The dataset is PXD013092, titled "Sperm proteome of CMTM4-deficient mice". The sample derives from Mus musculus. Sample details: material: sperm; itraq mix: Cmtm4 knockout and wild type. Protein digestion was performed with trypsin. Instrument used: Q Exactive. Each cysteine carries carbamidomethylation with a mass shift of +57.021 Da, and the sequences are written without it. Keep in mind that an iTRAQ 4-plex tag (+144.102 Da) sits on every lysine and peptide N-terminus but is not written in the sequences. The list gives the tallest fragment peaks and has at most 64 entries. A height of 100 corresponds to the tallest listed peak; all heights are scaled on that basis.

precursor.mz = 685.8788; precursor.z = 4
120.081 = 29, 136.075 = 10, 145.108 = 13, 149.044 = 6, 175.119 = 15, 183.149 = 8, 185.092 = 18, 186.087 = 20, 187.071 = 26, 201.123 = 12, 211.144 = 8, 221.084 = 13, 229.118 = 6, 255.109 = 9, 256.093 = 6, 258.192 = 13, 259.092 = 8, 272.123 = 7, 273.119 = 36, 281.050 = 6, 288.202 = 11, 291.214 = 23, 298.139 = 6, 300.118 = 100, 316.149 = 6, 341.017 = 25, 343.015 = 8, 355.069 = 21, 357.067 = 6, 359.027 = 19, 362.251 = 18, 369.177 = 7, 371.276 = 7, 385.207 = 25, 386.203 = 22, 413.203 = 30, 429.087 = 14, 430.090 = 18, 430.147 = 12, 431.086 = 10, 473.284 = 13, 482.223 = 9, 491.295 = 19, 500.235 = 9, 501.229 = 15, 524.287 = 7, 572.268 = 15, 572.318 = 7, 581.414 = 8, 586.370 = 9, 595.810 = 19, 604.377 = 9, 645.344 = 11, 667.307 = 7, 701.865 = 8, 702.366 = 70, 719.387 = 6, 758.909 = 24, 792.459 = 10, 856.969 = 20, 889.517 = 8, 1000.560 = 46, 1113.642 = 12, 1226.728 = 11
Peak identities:
- y1+ +K, 291.214
- y2+ +A, 362.251
- y3+ +E, 491.295
- y4+ +L, 604.377
- y6+ +ST, 792.459
- b8++, 595.810
- b9++ +V, 645.344
- b10++ +N, 702.366
- b11++ +L, 758.909
- y3-H2O+, 473.284
- y4-H2O+, 586.370
- b13-H2O++, 856.969
- imm. F, 120.081
- intact tag, 145.108
Top hit: ETEKSPTEVNLLTFASTLEAK
Assignment confidence: 90%
Modified residues: only the fixed ones
Formula: C113[13C]9H202N27[15N]3O40
Theoretical neutral mass: 2739.4908 Da
Backbone bonds with an ion: 9 of 20
From protein: Prominin-1 (Prom1, O54990)
Position in protein: 639-659
Taxon: Mus musculus
Measured neutral mass: 2739.486 Da
Residues the ladder does not order: E1-E8, L12-A15, S16-T17